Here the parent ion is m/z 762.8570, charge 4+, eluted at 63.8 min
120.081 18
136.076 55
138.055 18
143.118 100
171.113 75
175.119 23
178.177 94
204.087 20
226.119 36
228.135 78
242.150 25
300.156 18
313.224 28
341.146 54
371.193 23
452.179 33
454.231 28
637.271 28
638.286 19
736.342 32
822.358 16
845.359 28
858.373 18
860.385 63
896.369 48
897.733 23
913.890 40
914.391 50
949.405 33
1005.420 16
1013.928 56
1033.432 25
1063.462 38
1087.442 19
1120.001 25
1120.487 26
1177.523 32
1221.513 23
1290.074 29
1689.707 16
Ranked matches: {"VAGLEPQDLVEAHGTFYTSHC(cam)VNTSC(cam)R": "confident"}
Mods: carbamidomethylation on C21 and carbamidomethylation on C26
Formula: C129H198N38O44S2
Precursor error: +4.0 ppm
Cleavages seen: 16 of 26
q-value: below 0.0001
Protein: NAD-dependent protein deacetylase sirtuin-2 (Sirt2, Q8VDQ8)
Protein positions: 175-201
Species: Mus musculus
Observed mass: 3047.399 Da
Order not shown by the fragments: V1-A2, L4-E5, P6-Q7, G14-Y17, T18-S19, N23-C26
Peaks accounted for: {"120.081": "F immonium", "136.076": "Y immonium", "143.118": "a(2)", "171.113": "b(2)", "175.119": "y(1)", "226.119": "internal PQ", "228.135": "b(3)", "242.150": "internal AGL", "300.156": "internal GLE", "341.146": "internal PQD", "371.193": "internal AGLE", "454.231": "internal PQDL", "637.271": "y(5)", "736.342": "y(6)", "845.359": "y(14)^2", "860.385": "y(22)^3", "896.369": "y(7)", "913.890": "y(15)^2", "914.391": "y(15)^2 isotope", "949.405": "y(16)^2", "1005.420": "y(17)-17^2", "1013.928": "y(17)^2", "1033.432": "y(8)", "1063.462": "y(18)^2", "1120.001": "y(19)^2", "1177.523": "y(20)^2", "1221.513": "y(10)", "1290.074": "y(22)^2", "1689.707": "y(14)"}

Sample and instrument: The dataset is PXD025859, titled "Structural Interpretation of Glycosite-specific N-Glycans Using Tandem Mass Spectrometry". Recorded for this sample: organism: Mus musculus; material: brain; treatment: untreated; extract: MAX glycopeptide enrichment. Digestion of the proteins employed trypsin. Spectra were acquired by HCD fragmentation; the instrument was Orbitrap Fusion Lumos.